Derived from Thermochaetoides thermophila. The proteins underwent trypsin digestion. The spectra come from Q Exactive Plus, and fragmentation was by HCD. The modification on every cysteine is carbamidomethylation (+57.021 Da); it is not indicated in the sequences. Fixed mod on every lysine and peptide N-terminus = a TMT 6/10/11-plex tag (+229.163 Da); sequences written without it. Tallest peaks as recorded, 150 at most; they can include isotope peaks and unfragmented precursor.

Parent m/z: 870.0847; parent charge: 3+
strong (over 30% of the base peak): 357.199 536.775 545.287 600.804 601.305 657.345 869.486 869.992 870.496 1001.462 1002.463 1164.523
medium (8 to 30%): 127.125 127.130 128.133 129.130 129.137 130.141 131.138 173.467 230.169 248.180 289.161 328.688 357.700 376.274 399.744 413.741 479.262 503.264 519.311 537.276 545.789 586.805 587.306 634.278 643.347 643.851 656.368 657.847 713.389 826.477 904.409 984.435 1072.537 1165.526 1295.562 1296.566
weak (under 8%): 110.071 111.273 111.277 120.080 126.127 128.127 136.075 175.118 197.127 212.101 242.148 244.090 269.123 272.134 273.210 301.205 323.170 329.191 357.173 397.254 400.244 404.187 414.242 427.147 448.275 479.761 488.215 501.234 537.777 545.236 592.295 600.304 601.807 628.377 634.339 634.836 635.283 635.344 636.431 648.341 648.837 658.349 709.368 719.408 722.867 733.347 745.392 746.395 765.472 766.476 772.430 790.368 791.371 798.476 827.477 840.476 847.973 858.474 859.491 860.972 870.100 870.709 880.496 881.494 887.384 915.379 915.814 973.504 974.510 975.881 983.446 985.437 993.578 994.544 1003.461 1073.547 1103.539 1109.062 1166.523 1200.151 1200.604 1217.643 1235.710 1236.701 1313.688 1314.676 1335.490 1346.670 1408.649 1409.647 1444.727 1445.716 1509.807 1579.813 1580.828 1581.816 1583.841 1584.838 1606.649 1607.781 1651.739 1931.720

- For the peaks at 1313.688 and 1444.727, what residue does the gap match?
  With a residue mass of 131.040, methionine (M) matches the gap of 131.039.

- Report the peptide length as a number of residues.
  21 residues.

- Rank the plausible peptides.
  AFAHGIMDQLMYPNGVTEDNR - almost certain

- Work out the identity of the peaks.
  110.071: immonium H, 120.080: immonium F, 126.127: reporter ion, 127.125: reporter ion, 127.130: reporter ion, 128.127: reporter ion, 128.133: reporter ion, 129.130: reporter ion, 129.137: reporter ion, 130.141: reporter ion, 131.138: reporter ion, 136.075: immonium Y, 175.118: y1+, 212.101: internal PN, 230.169: tag ion, 242.148: internal QL, 244.090: internal DQ, 269.123: internal PNG, 272.134: y2-NH3+, 273.210: a1+, 289.161: y2+, 301.205: b1+, 328.688: b4++, 329.191: b4++ iso1, 357.173: internal DQL, 357.199: b5++, 357.700: b5++ iso1, 404.187: y3+, 413.741: b6++, 414.242: b6++ iso1, 448.275: b2+, 479.262: b7++, 479.761: b7++ iso1, 488.215: internal IMDQ, 501.234: y9++, 519.311: b3+, 536.775: b8++, 537.276: b8++ iso1, 537.777: b8++ iso2, 592.295: b9-NH3++, 600.804: b9++, 601.305: b9++ iso1, 601.807: b9++ iso2, 628.377: a4+, 634.278: y5+, 635.283: y5+ iso1, 648.341: b10-H2O++, 648.837: b10-H2O++ iso1, 656.368: b4+, 657.345: b10++, 657.847: b10++ iso1, 658.349: b10++ iso2, 713.389: b5+, 722.867: b11++, 733.347: y6+, 790.368: y7+, 791.371: y7+ iso1, 798.476: a6+, 826.477: b6+, 827.477: b6+ iso1, 887.384: y8-NH3+, 904.409: y8+, 983.446: y9-H2O+, 984.435: y9-NH3+, 985.437: y9-NH3+ iso1, 1001.462: y9+, 1002.463: y9+ iso1, 1003.461: y9+ iso2, 1072.537: b8+, 1073.547: b8+ iso1, 1164.523: y10+, 1165.526: y10+ iso1, 1166.523: y10+ iso2, 1200.604: b9+, 1295.562: y11+, 1296.566: y11+ iso1, 1313.688: b10+, 1408.649: y12+, 1409.647: y12+ iso1, 1444.727: b11+, 1607.781: b12+, 1651.739: y14+

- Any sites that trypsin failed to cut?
  The peptide contains none.

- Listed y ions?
  y1, y2, y3, y5, y6, y7, y8, y9, y10, y11, y12 and y14.

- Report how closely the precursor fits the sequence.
  That is an error of -3.5 ppm, since the calculated m/z is 870.0877.